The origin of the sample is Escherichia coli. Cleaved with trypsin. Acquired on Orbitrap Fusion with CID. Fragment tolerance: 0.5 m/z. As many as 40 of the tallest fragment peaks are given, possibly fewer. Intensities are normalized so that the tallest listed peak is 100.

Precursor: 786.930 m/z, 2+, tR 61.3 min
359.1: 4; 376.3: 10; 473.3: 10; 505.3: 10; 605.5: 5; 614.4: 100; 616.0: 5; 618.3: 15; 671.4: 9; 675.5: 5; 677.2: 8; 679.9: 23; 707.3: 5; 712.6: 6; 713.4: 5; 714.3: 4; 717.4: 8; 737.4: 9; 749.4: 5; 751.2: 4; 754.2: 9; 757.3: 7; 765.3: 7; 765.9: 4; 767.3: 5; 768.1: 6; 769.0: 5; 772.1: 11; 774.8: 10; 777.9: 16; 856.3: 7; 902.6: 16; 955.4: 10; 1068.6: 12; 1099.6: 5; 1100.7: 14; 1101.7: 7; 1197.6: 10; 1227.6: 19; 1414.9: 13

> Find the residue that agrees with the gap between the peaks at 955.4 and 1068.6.
Measured gap 113.2 versus residue mass 113.1: a match to leucine or isoleucine (L/I).

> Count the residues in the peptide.
Its length is 12 residues.

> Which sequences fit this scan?
DVMPEVNAVLEK(+229.16)
Match confidence: 99%

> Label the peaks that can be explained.
614.4  y9++
679.9  y10++
1227.6  y9
902.6  y6
777.9  p-H2O++
618.3  y3
1068.6  b10
1197.6  b11
955.4  b9
376.3  y1
505.3  y2
671.4  b6
717.4  y4
856.3  b8
757.3  a7
605.5  y9-H2O++
767.3  b7-H2O
359.1  y1-NH3

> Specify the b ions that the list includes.
b6, b8, b9, b10 and b11.

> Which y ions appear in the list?
y1, y2, y3, y4, y6, y9 and y10.

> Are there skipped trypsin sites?
Missed sites: 0.

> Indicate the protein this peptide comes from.
Glucose-6-phosphate isomerase (pgi, P0A6T2), residues 115 to 126.